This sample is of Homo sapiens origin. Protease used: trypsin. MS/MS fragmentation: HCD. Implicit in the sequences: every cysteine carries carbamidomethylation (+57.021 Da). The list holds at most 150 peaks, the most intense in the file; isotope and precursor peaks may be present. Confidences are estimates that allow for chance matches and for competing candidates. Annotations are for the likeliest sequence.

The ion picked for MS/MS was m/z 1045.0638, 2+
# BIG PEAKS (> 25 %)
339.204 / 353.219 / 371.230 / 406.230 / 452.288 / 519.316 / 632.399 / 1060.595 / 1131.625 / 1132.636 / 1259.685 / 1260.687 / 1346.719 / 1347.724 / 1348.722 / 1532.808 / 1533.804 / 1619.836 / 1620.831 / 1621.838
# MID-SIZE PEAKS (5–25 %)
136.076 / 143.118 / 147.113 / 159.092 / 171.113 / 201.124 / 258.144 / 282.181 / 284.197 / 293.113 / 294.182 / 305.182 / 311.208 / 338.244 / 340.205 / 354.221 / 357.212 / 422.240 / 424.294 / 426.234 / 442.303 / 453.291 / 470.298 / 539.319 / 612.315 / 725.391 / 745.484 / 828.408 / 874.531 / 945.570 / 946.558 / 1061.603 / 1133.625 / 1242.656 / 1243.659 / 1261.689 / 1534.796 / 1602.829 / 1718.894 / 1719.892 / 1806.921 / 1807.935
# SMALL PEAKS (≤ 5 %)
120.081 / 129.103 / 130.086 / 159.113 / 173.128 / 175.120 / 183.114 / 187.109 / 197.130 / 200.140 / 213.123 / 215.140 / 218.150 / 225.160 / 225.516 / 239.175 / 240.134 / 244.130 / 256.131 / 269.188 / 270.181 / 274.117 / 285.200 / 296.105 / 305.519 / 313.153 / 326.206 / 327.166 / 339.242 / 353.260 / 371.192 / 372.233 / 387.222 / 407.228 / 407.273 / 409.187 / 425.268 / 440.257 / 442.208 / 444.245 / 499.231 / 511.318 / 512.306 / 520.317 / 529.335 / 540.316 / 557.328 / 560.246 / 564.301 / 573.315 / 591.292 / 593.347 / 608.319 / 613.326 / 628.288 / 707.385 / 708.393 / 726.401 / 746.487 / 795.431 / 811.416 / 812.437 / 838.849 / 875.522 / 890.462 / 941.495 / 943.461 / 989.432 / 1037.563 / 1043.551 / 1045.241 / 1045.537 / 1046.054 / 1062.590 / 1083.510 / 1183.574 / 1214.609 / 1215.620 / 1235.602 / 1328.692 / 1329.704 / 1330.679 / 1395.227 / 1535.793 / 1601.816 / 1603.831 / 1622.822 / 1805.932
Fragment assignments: y1 147.113, y2 218.150, y3 305.182, y4 406.230, y5 519.316, y6 632.399, y7 745.484, y8 874.531, y9 945.570, y10 1060.595, y11 1131.625, y12 1259.685, y13 1346.719, y14 1532.808, y15 1619.836, y16 1718.894, y17 1805.932, b2 171.113, b3 284.197, b4 371.230, b5 470.298, b6 557.328, y1-H2O 129.103, y1-NH3 130.086, y2-H2O 200.140, y2-NH3 201.124, y12-NH3 1242.656, y13-H2O 1328.692, y13-NH3 1329.704, y15-H2O 1601.816, b4-H2O 353.219, b5-H2O 452.288, b6-H2O 539.319, b7-H2O 725.391, b8-H2O 812.437, a2 143.118, a5 442.303, a6 529.335, int. SV-CO 159.113, int. SV 187.109, int. LT-H2O 197.130, int. LT 215.140, int. SW 274.117, int. LSVS 387.222, imm. W 159.092, b3 iso1 285.200, b4-H2O iso1 354.221, b4 iso1 372.233, b5-H2O iso1 453.291, y5 iso1 520.317, b7-H2O iso1 726.401, y7 iso1 746.487, y10 iso1 1061.603, y11 iso1 1132.636, y12-NH3 iso1 1243.659, y12 iso1 1260.687, y12 iso2 1261.689, y13 iso1 1347.724, y13 iso2 1348.722, y14 iso1 1533.804, y14 iso2 1534.796, y14 iso3 1535.793, y15 iso1 1620.831, y15 iso2 1621.838, y16 iso1 1719.892
Peptide matches: {"GILSVSWSQADAELLLTSAK": "very strong"}
PTMs: none
Formula: C93H153N23O31
Monoisotopic mass: 2088.1103 Da
Error: +1.3 ppm
Matched intensity: 76%
Bonds covered: 18 of 19
Taxon: Homo sapiens
Order not fixed by the main ion series: G1-I2